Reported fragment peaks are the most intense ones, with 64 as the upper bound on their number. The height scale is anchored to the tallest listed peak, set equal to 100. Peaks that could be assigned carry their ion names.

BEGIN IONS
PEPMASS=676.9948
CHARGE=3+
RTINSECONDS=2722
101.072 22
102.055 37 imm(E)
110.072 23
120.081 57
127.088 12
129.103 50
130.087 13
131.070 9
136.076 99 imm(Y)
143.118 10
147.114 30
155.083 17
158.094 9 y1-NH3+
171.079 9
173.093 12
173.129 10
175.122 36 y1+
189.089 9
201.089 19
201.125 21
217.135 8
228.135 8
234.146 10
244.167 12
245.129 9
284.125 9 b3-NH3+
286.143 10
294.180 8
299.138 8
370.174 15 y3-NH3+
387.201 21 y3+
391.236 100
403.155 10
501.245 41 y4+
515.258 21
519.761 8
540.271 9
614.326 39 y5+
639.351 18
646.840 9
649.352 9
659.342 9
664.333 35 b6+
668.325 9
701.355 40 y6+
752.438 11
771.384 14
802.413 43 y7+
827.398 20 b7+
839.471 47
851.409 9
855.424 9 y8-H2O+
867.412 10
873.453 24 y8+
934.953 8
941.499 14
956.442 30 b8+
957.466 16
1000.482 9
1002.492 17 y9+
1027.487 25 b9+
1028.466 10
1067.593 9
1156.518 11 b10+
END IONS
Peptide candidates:
1) KGN(+0.98)VTYYEAEATSINPDR	highly likely, 95%
Monoisotopic mass: 2027.9436 Da
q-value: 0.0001
From protein: Rotenone-insensitive NADH-ubiquinone oxidoreductase, mitochondrial (NDI1, P32340)
Taxon: Saccharomyces cerevisiae
Order not fixed by the main ion series: K1-Y6, P16-D17

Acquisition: Organism: Saccharomyces cerevisiae. Sample conditions: material: mitochondria; genotype: fmp40 deletion; method: Orbitrap Exploris 480, DDA positive mode. Digestion enzyme: trypsin. Fragmentation was done with HCD.